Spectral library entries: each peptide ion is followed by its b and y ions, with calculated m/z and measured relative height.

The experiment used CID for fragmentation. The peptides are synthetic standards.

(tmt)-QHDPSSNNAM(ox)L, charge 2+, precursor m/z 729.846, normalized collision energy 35
279.137[0.05] y2
350.174[0.02] y3
358.229[0.03] b1
397.703[0.04] b5++
464.217[0.02] y4
495.288[0.07] b2
498.241[0.02] b7++
551.235[0.01] y10++
555.262[0.08] b8++
578.260[0.02] y5
590.781[0.53] b9++
610.315[0.40] b3
664.299[1.00] b10++
665.292[0.18] y6
707.367[0.12] b4
794.399[0.04] b5
849.377[0.22] y8
881.431[0.03] b6
964.404[0.03] y9
995.474[0.06] b7
1101.463[0.10] y10
1109.517[0.05] b8
1180.554[0.11] b9

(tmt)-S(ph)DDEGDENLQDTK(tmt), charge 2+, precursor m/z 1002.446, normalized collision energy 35
376.276[0.26] y1
397.169[0.07] b1
474.272[0.04] y6++
477.323[1.00] y2
512.195[0.20] b2
592.350[0.20] y3
596.306[0.03] y8++
624.817[0.02] y9++
627.222[0.34] b3
689.338[0.05] y10++
720.409[0.19] y4
746.852[0.03] y11++
756.265[0.24] b4
804.365[0.02] y12++
813.286[0.11] b5
833.493[0.17] y5
928.313[0.60] b6
947.536[0.34] y6
1057.356[0.14] b7
1076.578[0.68] y7
1171.399[0.07] b8
1191.605[0.07] y8
1248.627[0.27] y9
1284.483[0.08] b9
1377.670[0.37] y10
1412.542[0.10] b10
1492.696[0.21] y11
1527.569[0.28] b11
1607.723[0.05] y12
1628.616[0.03] b12

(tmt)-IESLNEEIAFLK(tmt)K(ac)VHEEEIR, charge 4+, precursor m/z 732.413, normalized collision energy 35
288.203[0.19] y2
338.169[0.01] y5++
343.254[0.03] b1
406.698[0.07] y6++
417.246[0.03] y3
456.233[0.02] y7++
472.297[0.08] b2
480.279[0.02] y9+++
517.973[0.04] y10+++
541.285[0.06] y8++
546.288[0.07] y4
559.329[0.12] b3
566.996[0.11] y11+++
590.675[0.05] y12+++
628.370[0.13] y13+++
671.384[0.09] y14+++
672.413[0.28] b4
675.331[0.16] y5
705.754[0.03] b14+++
714.398[0.09] y15+++
719.914[0.21] y9++
751.440[0.08] b15+++
752.413[0.08] y16+++
776.456[0.30] y10++
786.456[0.18] b5
790.107[0.03] y17+++
794.454[0.10] b16+++
812.390[0.51] y6
819.118[0.03] y18+++
837.468[0.11] b17+++
849.991[0.71] y11++
862.132[0.04] y19+++
880.483[0.35] b18+++
885.509[1.00] y12++
911.458[0.12] y7
915.498[0.15] b6
918.177[0.05] b19+++
923.540[0.25] b12++
942.051[0.52] y13++
1006.573[0.19] y14++
1008.593[0.17] b13++
1044.541[0.39] b7
1058.127[0.22] b14++
1071.094[0.11] y15++
1081.564[0.08] y8
1128.115[0.03] y16++
1157.625[0.04] b8
1228.662[0.04] b9
1375.731[0.01] b10

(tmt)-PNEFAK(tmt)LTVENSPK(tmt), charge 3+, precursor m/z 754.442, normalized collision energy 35
376.276[0.45] y1
402.227[0.04] y5++
441.266[0.06] b2
473.328[0.72] y2
558.827[0.09] y8++
560.361[0.23] y3
570.308[0.26] b3
573.340[0.55] b6++
629.882[0.57] b7++
674.403[0.47] y4
680.405[0.89] b8++
717.377[0.23] b4
729.940[0.64] b9++
737.456[0.40] y9++
772.974[0.21] y10++
788.414[0.15] b5
794.461[1.00] b10++
803.446[0.45] y5
846.508[0.40] y11++
851.482[0.72] b11++
894.998[0.72] b12++
902.514[0.43] y6
911.030[0.09] y12++
943.525[0.21] b13++
968.051[0.11] y13++
1003.562[0.30] y7
1116.646[0.15] y8
1145.672[0.02] b6
1258.756[0.04] b7
1359.804[0.02] b8
1458.872[0.02] b9

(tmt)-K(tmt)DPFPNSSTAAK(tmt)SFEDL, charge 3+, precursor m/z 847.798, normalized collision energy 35
294.218[0.01] b1++
351.731[1.00] b2++
400.258[0.01] b3++
473.792[0.17] b4++
522.318[0.03] b5++
579.340[0.11] b6++
587.428[0.04] b1
605.829[0.03] y9++
622.856[0.07] b7++
666.372[0.06] b8++
702.455[0.25] b2
716.895[0.18] b9++
752.414[0.11] b10++
787.933[0.14] b11++
798.409[0.32] y13++
920.470[0.04] y15++
946.576[0.21] b4
966.562[0.11] b12++
967.530[0.14] y6
1010.078[0.03] b13++
1038.567[0.15] y7
1083.612[0.03] b14++
1109.604[0.12] y8
1148.133[0.01] b15++
1157.672[0.03] b6
1210.652[0.08] y9
1297.684[0.06] y10
1384.716[0.04] y11
1498.759[0.01] y12
1595.811[0.10] y13
1839.933[0.19] y15

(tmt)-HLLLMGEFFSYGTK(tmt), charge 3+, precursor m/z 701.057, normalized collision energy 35
353.744[0.05] b4++
367.229[0.02] b1
376.276[0.38] y1
392.724[0.01] y5++
419.265[0.02] b5++
447.775[0.04] b6++
466.258[0.04] y6++
477.323[0.30] y2
480.313[0.05] b2
512.297[0.44] b7++
534.345[0.86] y3
539.792[0.01] y7++
585.831[1.00] b8++
593.397[0.18] b3
604.313[0.05] y8++
632.824[0.02] y9++
659.365[0.62] b9++
706.481[0.07] b4
754.886[0.01] y11++
784.440[0.55] y5
812.923[0.57] b12++
837.522[0.11] b5
863.447[0.48] b13++
894.543[0.04] b6
931.509[0.13] y6
1023.586[0.14] b7
1078.577[0.02] y7
1170.654[0.07] b8
1317.723[0.02] b9

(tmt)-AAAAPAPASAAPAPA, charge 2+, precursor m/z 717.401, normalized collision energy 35
258.145[0.31] y3
301.207[0.03] b1
355.198[0.09] y4
372.244[0.02] b2
426.235[0.55] y5
443.282[0.05] b3
497.272[0.10] y6
514.319[0.17] b4
584.304[0.13] y7
611.371[0.04] b5
655.341[0.07] y8
682.409[0.55] b6
752.394[0.17] y9
850.498[0.14] b8
920.484[0.12] y11
937.530[0.14] b9
991.521[0.05] y12
1008.568[1.00] b10
1062.558[0.01] y13
1079.605[0.18] b11
1133.595[0.01] y14
1176.657[0.61] b12
1247.695[0.11] b13